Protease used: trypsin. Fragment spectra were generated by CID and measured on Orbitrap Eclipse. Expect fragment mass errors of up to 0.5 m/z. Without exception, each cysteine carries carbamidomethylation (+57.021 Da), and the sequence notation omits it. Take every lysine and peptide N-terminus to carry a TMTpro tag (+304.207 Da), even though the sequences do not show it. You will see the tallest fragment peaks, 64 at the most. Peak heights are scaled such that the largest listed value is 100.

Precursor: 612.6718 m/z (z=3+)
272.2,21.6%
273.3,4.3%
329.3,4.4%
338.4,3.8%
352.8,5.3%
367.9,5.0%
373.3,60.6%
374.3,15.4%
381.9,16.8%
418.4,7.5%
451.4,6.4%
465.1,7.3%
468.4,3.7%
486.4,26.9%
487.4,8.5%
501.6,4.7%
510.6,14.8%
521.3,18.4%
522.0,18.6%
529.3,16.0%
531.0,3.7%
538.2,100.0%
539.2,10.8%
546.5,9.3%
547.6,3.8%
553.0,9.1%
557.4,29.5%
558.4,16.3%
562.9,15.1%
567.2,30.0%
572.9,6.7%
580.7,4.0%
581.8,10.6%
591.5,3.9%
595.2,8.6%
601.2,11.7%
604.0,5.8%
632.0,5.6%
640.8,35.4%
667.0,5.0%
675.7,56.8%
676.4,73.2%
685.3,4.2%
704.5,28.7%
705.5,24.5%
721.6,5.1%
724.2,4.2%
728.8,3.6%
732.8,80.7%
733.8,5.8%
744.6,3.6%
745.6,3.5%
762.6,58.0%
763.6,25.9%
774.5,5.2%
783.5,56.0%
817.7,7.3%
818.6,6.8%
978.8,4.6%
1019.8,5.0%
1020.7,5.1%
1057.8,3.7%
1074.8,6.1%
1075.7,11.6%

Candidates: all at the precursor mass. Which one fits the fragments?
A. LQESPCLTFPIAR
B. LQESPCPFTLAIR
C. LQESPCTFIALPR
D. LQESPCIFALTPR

(D)
Compare the matched b and y ions: 11 for A, 10 for B, 10 for C and 15 for D.

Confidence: 0.99
Explained peaks: [(272.2, "y2"), (352.8, "y6++"), (373.3, "y3"), (374.3, "y3 isotope"), (381.9, "b4++"), (418.4, "b1"), (468.4, "y4-H2O"), (486.4, "y4"), (487.4, "y4 isotope"), (510.6, "b6++"), (538.2, "y9++"), (546.5, "b2"), (547.6, "b2 isotope"), (557.4, "y5"), (567.2, "b7++"), (581.8, "y10++"), (640.8, "b8++"), (667.0, "b9-H2O++"), (675.7, "b9++"), (704.5, "y6"), (732.8, "b10++"), (744.6, "b4-H2O"), (762.6, "b4"), (763.6, "b4 isotope"), (817.7, "y7"), (1019.8, "b6"), (1074.8, "y9")]